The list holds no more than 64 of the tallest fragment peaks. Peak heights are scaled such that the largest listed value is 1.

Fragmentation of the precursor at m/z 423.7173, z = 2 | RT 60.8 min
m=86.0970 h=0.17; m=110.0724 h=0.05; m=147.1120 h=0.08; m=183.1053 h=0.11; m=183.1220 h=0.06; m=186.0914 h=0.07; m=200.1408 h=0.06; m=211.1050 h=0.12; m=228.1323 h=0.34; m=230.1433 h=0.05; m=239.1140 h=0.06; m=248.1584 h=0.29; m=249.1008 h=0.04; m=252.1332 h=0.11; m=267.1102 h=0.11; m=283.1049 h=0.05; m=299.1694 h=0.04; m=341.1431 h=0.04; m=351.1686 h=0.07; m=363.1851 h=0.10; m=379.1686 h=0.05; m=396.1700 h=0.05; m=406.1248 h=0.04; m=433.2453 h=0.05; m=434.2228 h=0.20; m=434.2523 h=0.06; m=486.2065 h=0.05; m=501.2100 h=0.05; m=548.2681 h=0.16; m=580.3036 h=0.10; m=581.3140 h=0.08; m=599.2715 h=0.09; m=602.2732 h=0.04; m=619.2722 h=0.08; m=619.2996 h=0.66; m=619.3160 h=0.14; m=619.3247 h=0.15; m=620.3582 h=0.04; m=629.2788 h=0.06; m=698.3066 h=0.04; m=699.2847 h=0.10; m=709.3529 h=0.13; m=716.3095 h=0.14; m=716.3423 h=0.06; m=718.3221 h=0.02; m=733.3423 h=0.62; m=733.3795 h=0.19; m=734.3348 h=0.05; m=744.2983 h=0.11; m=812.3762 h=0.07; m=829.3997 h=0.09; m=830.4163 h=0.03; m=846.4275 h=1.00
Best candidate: LNANADTK
Estimated probability: 99%
PTMs: none | Formula: C34H59N11O14 | Precursor error: -5.0 ppm | Matched intensity: 60% | Bond coverage: 7 of 7 | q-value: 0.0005 | Taxon: Helicobacter pylori | Neutral mass: 845.420 Da | Order taken from the database: none
Fragment assignments:
m=86.0970 h=0.17 = imm. L/I; m=110.0724 h=0.05 = ?; m=147.1120 h=0.08 = y1; m=183.1053 h=0.11 = ?; m=183.1220 h=0.06 = ?; m=186.0914 h=0.07 = ?; m=200.1408 h=0.06 = a2; m=211.1050 h=0.12 = b2-NH3; m=228.1323 h=0.34 = b2; m=230.1433 h=0.05 = ?; m=239.1140 h=0.06 = ?; m=248.1584 h=0.29 = y2; m=249.1008 h=0.04 = ?; m=252.1332 h=0.11 = ?; m=267.1102 h=0.11 = ?; m=283.1049 h=0.05 = ?; m=299.1694 h=0.04 = b3; m=341.1431 h=0.04 = ?; m=351.1686 h=0.07 = ?; m=363.1851 h=0.10 = y3; m=379.1686 h=0.05 = ?; m=396.1700 h=0.05 = ?; m=406.1248 h=0.04 = ?; m=433.2453 h=0.05 = ?; m=434.2228 h=0.20 = y4; m=434.2523 h=0.06 = ?; m=486.2065 h=0.05 = ?; m=501.2100 h=0.05 = ?; m=548.2681 h=0.16 = y5; m=580.3036 h=0.10 = ?; m=581.3140 h=0.08 = ?; m=599.2715 h=0.09 = b6; m=602.2732 h=0.04 = y6-NH3; m=619.2722 h=0.08 = ?; m=619.2996 h=0.66 = y6; m=619.3160 h=0.14 = ?; m=619.3247 h=0.15 = ?; m=620.3582 h=0.04 = ?; m=629.2788 h=0.06 = ?; m=698.3066 h=0.04 = ?; m=699.2847 h=0.10 = ?; m=709.3529 h=0.13 = ?; m=716.3095 h=0.14 = y7-NH3; m=716.3423 h=0.06 = ?; m=718.3221 h=0.02 = ?; m=733.3423 h=0.62 = y7; m=733.3795 h=0.19 = ?; m=734.3348 h=0.05 = ?; m=744.2983 h=0.11 = ?; m=812.3762 h=0.07 = ?; m=829.3997 h=0.09 = ?; m=830.4163 h=0.03 = ?; m=846.4275 h=1.00 = p

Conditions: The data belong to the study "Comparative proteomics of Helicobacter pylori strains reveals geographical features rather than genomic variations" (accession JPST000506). The sample: organism: Helicobacter pylori. The protease here was trypsin.